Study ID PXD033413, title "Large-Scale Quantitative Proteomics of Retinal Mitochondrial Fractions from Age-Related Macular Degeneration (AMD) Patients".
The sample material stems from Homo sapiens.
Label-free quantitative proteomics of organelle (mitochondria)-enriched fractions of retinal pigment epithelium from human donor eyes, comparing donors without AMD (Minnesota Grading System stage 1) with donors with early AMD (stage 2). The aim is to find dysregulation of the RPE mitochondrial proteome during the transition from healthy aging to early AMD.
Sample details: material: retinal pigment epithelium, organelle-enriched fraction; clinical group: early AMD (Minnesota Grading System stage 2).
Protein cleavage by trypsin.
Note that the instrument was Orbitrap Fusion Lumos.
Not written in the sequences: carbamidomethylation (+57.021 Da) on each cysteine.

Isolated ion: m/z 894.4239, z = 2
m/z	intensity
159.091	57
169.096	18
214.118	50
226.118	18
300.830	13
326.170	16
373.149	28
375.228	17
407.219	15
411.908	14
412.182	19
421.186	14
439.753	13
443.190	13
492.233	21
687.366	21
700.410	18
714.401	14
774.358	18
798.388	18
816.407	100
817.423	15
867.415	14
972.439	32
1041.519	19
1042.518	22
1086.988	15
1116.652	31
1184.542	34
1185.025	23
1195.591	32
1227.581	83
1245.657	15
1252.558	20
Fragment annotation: 972.439 y9, 687.366 b7, 816.407 b8 +E, 1041.519 b10 +PQ, 1227.581 b12 +GE, 326.170 int VEP, 373.149 int GEW, 412.182 int EPQG, 159.091 Imm-W, 1042.518 b10 13C
Sequence: KVTN(+0.98)GSVEPQGEWEGAV
How sure: 80%
Not ruled out: anything else 20%
Measured neutral mass: 1786.833 Da